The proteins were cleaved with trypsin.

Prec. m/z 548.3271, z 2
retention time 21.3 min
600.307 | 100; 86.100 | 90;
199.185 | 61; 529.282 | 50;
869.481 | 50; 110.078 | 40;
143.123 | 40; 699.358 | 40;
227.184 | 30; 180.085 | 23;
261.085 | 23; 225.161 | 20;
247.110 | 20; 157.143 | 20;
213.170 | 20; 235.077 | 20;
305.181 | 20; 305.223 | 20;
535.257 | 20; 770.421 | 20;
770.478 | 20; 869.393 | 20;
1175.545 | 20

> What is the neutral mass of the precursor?
1094.640 Da, where the mass equals 2 times (m/z − 1.00728).

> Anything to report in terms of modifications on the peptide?
Negative.

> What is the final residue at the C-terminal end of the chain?
Lysine (K).

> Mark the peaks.
y3	305.181
y6	600.307
y9	869.481

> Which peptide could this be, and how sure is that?
LIVAVAHSSAK
Match confidence: very high

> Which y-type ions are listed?
y3, y6 and y9.

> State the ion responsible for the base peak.
You are looking at y6 at m/z 600.307, which corresponds to the last 6 residues (AHSSAK), charge 1+.

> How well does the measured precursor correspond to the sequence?
The m/z should be 548.3297 in theory, so the error is -4.7 ppm.